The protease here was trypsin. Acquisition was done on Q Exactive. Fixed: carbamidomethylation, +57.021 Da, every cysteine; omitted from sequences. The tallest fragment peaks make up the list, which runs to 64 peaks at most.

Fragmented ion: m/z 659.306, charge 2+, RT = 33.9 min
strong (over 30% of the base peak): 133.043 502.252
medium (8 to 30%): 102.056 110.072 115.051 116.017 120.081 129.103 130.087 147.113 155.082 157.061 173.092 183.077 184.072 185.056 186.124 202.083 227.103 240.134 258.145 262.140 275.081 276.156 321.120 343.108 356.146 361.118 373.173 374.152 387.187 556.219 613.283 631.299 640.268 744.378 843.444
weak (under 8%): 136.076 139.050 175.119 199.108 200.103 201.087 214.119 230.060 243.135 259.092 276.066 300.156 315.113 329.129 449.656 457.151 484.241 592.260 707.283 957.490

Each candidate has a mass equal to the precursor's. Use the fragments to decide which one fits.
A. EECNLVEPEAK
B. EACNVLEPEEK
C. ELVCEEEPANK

B. Matched b and y fragment ions: 2 for A, 9 for B and 2 for C.

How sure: secure, 99%
Annotation: 102.056 (a1); 129.103 (y1-H2O); 130.087 (y1-NH3); 133.043 (Imm-C(cam)); 147.113 (y1); 173.092 (a2); 183.077 (b2-H2O); 186.124 (int. NV-CO); 199.108 (int. EP-CO); 201.087 (b2); 214.119 (int. NV); 227.103 (int. EP); 243.135 (int. LE); 258.145 (y2-H2O); 259.092 (int. EE); 275.081 (int. CN); 276.156 (y2); 343.108 (b3-H2O); 356.146 (int. EPE); 361.118 (b3); 374.152 (int. CNV); 387.187 (y3-H2O); 457.151 (b4-H2O); 484.241 (y4-H2O); 502.252 (y4); 556.219 (b5-H2O); 613.283 (y5-H2O); 631.299 (y5); 744.378 (y6); 843.444 (y7); 957.490 (y8)